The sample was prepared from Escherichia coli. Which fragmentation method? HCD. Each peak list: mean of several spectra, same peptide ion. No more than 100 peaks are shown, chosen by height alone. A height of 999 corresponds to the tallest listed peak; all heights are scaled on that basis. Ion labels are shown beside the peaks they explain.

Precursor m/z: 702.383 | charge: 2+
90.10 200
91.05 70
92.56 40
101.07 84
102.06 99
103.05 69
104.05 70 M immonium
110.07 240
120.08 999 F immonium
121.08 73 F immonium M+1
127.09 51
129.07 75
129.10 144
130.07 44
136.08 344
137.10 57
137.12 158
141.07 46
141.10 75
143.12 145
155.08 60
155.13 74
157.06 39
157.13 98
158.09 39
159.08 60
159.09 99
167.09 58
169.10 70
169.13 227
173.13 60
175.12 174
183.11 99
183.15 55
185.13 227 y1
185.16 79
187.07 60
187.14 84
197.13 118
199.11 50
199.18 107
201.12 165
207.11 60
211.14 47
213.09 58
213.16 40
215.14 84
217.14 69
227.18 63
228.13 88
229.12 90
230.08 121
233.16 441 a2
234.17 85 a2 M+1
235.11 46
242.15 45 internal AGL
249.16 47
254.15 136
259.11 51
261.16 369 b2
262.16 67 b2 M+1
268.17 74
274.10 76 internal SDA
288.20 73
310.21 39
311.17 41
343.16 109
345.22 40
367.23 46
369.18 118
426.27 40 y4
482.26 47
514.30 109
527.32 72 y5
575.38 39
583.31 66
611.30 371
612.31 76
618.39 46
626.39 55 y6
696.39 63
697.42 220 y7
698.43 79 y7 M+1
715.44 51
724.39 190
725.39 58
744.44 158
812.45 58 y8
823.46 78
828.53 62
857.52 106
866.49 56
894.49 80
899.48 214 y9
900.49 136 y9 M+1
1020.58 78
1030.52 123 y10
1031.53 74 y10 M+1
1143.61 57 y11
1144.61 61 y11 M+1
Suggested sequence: LFLMSDAVTAGLR(+10) (confidence 99%)
Formula: C56[13C]6H104N12[15N]4O18S | Calculated monoisotopic mass: 1402.7518 Da | Protein: Protein YchN (ychN, P0AB52) | Residues: 39-51